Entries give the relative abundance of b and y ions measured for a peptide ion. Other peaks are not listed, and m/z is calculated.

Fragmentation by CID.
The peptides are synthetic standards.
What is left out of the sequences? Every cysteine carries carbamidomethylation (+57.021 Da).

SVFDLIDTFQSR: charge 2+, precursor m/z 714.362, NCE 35
262.151	0.09 = y2
334.176	0.02 = b3
377.180	0.01 = y6^2
390.210	0.15 = y3
449.203	0.07 = b4
490.264	0.02 = y8^2
537.278	0.25 = y4
547.777	0.01 = y9^2
562.287	0.25 = b5
621.312	0.46 = y10^2
638.326	0.22 = y5
670.846	0.03 = y11^2
675.371	0.35 = b6
753.353	1.00 = y6
790.398	0.11 = b7
866.437	0.66 = y7
891.446	0.14 = b8
979.521	0.12 = y8
1038.514	0.09 = b9
1094.548	0.11 = y9
1166.573	0.11 = b10
1241.616	0.09 = y10
1253.605	0.04 = b11
1340.684	0.01 = y11

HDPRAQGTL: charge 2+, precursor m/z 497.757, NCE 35
233.150	0.01 = y2
253.093	0.53 = b2
289.146	0.01 = b5^2
290.171	0.01 = y3
323.188	0.01 = y6^2
350.146	0.01 = b3
353.175	0.04 = b6^2
371.714	0.01 = y7^2
381.686	0.01 = b7^2
418.230	0.02 = y4
429.227	0.01 = y8^2
432.210	0.11 = b8^2
489.267	0.06 = y5
506.247	0.01 = b4
577.284	0.01 = b5
645.368	0.01 = y6
705.343	0.01 = b6
742.421	1.00 = y7
762.364	0.01 = b7
857.448	0.10 = y8
863.412	0.01 = b8

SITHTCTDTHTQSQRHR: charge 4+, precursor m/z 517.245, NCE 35
175.119	0.04 = y1
199.451	0.01 = y4^3
201.123	0.08 = b2
220.119	0.01 = b4^2
270.642	0.01 = b5^2
271.148	0.01 = y6^3
298.672	0.01 = y4^2
302.171	0.03 = b3
312.178	0.01 = y2
342.188	0.01 = y5^2
350.516	0.11 = y8^3
350.658	0.11 = b6^2
384.199	0.97 = y9^3
406.218	0.03 = y6^2
419.184	0.01 = b11^3
422.541	0.03 = y10^3
439.230	0.08 = b4
456.742	0.40 = y7^2
458.695	0.06 = b8^2
461.870	0.03 = b12^3
468.279	0.08 = y3
490.881	0.13 = b13^3
509.219	0.27 = b9^2
509.567	0.27 = y12^3
525.271	0.07 = y8^2
533.567	0.01 = b14^3
540.278	0.05 = b5
543.250	0.24 = y13^3
575.795	0.16 = y9^2
577.748	0.08 = b10^2
588.936	0.38 = y14^3
596.338	0.02 = y4
622.619	1.00 = y15^3
628.272	0.03 = b11^2
631.287	0.17 = b16^3
633.308	0.09 = y10^2
660.314	0.03 = y16^3
683.832	0.12 = y11^2
700.308	0.01 = b6
763.847	0.05 = y12^2
799.847	0.01 = b14^2
811.428	0.01 = y6
814.371	0.20 = y13^2
877.897	0.01 = b15^2
912.476	0.01 = y7
916.383	0.20 = b8
1017.431	0.02 = b9

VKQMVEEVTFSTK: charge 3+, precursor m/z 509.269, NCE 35
147.113	0.02 = y1
228.171	0.08 = b2
241.634	0.02 = y4^2
244.138	0.02 = b4^2
248.160	0.03 = y2
292.158	0.11 = y5^2
293.673	0.06 = b5^2
335.193	0.17 = y3
341.692	0.12 = y6^2
356.229	0.03 = b3
358.194	0.20 = b6^2
406.213	0.08 = y7^2
422.715	0.35 = b7^2
470.735	0.12 = y8^2
472.250	0.46 = b8^2
482.261	0.51 = y4
487.270	0.23 = b4
520.269	0.06 = y9^2
522.773	0.16 = b9^2
583.309	1.00 = y5
585.789	0.07 = y10^2
586.338	0.23 = b5
596.308	0.03 = b10^2
639.824	0.07 = b11^2
649.818	0.17 = y11^2
682.377	0.30 = y6
690.347	0.04 = b12^2
713.866	0.15 = y12^2
715.381	0.17 = b6
811.420	0.25 = y7
844.423	0.20 = b7
940.462	0.09 = y8
943.492	0.05 = b8
1039.531	0.01 = y9
1044.539	0.01 = b9
1170.571	0.01 = y10

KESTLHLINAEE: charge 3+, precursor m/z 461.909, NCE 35
148.060	0.74 = y1
173.092	0.01 = b3^2
258.145	0.01 = b2
277.103	0.07 = y2
280.158	0.01 = b5^2
345.177	0.01 = b3
348.140	0.03 = y3
348.687	0.06 = b6^2
405.229	0.10 = b7^2
413.209	0.60 = y7^2
446.225	0.07 = b4
461.771	0.01 = b8^2
462.183	0.01 = y4
554.311	1.00 = b10^2
559.309	0.02 = b5
563.791	0.01 = y10^2
575.267	0.01 = y5
628.312	0.13 = y11^2
688.351	0.01 = y6
696.367	0.08 = b6
809.452	0.02 = b7
825.410	0.01 = y7
922.536	0.01 = b8
938.494	0.01 = y8
1036.579	0.01 = b9

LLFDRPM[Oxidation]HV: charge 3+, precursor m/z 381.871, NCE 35
118.086	0.01 = y1
128.076	0.01 = y2^2
227.175	0.10 = b2
250.120	0.01 = y4^2
255.145	0.01 = y2
323.190	0.01 = b5^2
328.171	0.01 = y5^2
374.244	0.01 = b3
445.234	0.01 = b7^2
459.219	1.00 = y7^2
489.271	0.01 = b4
499.233	0.01 = y4
513.763	0.01 = b8^2
515.761	0.08 = y8^2
645.372	0.01 = b5
655.334	0.01 = y5
770.361	0.01 = y6
889.460	0.01 = b7
917.430	0.01 = y7

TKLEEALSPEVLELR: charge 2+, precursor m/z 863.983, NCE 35
288.203	0.04 = y2
343.234	0.03 = b3
393.224	0.01 = b7^2
417.246	0.02 = y3
428.250	0.01 = y7^2
472.277	0.04 = b4
485.266	0.01 = b9^2
528.308	0.02 = y9^2
530.330	0.06 = y4
599.322	0.02 = b11^2
601.319	0.08 = b5
628.348	0.01 = y11^2
629.398	0.06 = y5
672.356	0.13 = b6
720.385	0.01 = b13^2
749.412	0.03 = y13^2
758.441	0.03 = y6
785.440	0.46 = b7
813.459	0.04 = y14^2
855.493	0.79 = y7
872.472	0.11 = b8
942.525	1.00 = y8
969.525	0.01 = b9
1055.609	0.45 = y9
1098.568	0.03 = b10
1126.647	0.34 = y10
1197.636	0.05 = b11
1255.689	0.21 = y11
1310.720	0.04 = b12
1384.732	0.16 = y12
1439.763	0.09 = b13
1497.816	0.19 = y13
1552.847	0.03 = b14

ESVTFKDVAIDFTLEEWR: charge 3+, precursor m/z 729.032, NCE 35
217.082	0.03 = b2
245.624	0.12 = y3^2
310.145	0.03 = y4^2
316.150	0.04 = b3
361.198	0.35 = y2
404.198	0.02 = b7^2
417.198	0.08 = b4
417.211	0.08 = y6^2
489.251	0.07 = b9^2
490.241	0.63 = y3
545.793	0.29 = b10^2
548.259	0.08 = y8^2
564.266	0.18 = b5
603.306	0.38 = b11^2
619.283	1.00 = y4
640.320	0.18 = y10^2
676.840	0.36 = b12^2
692.361	0.26 = b6
732.367	0.03 = y5
747.367	0.05 = y12^2
783.906	0.18 = b14^2
807.388	0.12 = b7
833.415	0.48 = y6
848.427	0.15 = b15^2
884.949	0.11 = y14^2
906.457	0.13 = b8
912.949	0.28 = b16^2
935.473	0.16 = y15^2
977.494	0.21 = b9
980.484	0.20 = y7
1005.988	0.35 = b17^2
1028.523	0.06 = y17^2
1090.578	0.14 = b10
1095.510	0.23 = y8
1205.605	0.08 = b11
1208.595	0.03 = y9
1279.632	0.01 = y10
1352.673	0.01 = b12
1453.721	0.02 = b13
1566.805	0.01 = b14
1824.890	0.01 = b16

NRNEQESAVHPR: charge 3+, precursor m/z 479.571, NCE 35
136.079	0.01 = b2^2
175.119	0.10 = y1
193.101	0.01 = b3^2
205.119	0.06 = y3^2
254.653	0.12 = y4^2
257.622	0.08 = b4^2
271.151	0.03 = b2
272.172	0.18 = y2
290.172	0.06 = y5^2
321.651	0.06 = b5^2
333.688	0.13 = y6^2
385.194	0.07 = b3
386.173	0.09 = b6^2
398.209	0.10 = y7^2
409.231	0.33 = y3
429.689	0.13 = b7^2
462.238	1.00 = y8^2
465.207	0.47 = b8^2
508.299	0.31 = y4
514.237	0.10 = b4
579.336	0.18 = y5
583.271	0.17 = b10^2
583.781	0.17 = y10^2
631.797	0.16 = b11^2
642.295	0.10 = b5
661.832	0.07 = y11^2
666.368	0.23 = y6
771.338	0.10 = b6
795.411	0.05 = y7
858.370	0.02 = b7
929.407	0.07 = b8
1028.476	0.03 = b9

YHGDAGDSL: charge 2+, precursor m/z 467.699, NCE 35
132.102	0.02 = y1
219.134	0.45 = y2
237.093	0.01 = b4^2
301.122	0.05 = b6^2
301.130	0.05 = b2
334.161	0.04 = y3
358.151	0.03 = b3
358.635	0.03 = b7^2
386.167	0.01 = y8^2
391.182	0.03 = y4
402.151	0.80 = b8^2
462.219	0.02 = y5
473.178	0.02 = b4
544.215	0.12 = b5
577.246	0.01 = y6
601.237	0.10 = b6
634.268	0.02 = y7
716.263	0.81 = b7
771.327	0.01 = y8
803.295	1.00 = b8